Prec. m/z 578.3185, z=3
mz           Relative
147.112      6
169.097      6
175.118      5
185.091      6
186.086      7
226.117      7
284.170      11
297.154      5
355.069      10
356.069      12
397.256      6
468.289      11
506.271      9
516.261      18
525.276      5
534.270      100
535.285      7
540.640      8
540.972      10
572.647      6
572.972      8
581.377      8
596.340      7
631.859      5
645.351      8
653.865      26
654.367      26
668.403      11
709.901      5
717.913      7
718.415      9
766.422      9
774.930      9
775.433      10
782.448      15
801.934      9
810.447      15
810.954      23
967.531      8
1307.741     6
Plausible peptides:
#1 (ac)-AANKPK(gg)GQNSLALHK, probability 98%
Mods: acetylation on the N-terminus and a diglycine remnant of ubiquitin on K6 | Chemical formula: C74H125N25O23 | Mass error: -2.5 ppm | Protein: Ras-related protein Ral-A (Rala, P63321) | Protein positions: 2-16
Ions assigned:
- 147.112: y1
- 185.091: b2
- 284.170: y2
- 397.256: y3
- 468.289: y4
- 506.271: b5-H2O
- 525.276: int. PK(gg)GQ
- 572.647: parent-NH3+++
- 581.377: y5
- 596.340: y10-H2O++
- 645.351: y11-NH3++
- 653.865: y11++
- 654.367: y11++ isotope
- 668.403: y6
- 717.913: y12++
- 718.415: y12++ isotope
- 766.422: b6
- 774.930: y13++
- 775.433: y13++ isotope
- 782.448: y7
- 801.934: y14-NH3++
- 810.447: y14++
- 810.954: y14++ isotope
- 967.531: y9

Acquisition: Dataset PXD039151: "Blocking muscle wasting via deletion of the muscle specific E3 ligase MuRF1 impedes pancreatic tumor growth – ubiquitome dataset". The sample under study is from Mus musculus. Sample conditions: material: tibialis anterior muscle (pooled); extract: diGly (K-ε-GG) ubiquitin remnant peptide enrichment. For digestion, trypsin was used. The instrument in this experiment was Orbitrap Fusion Lumos; ions were fragmented by HCD.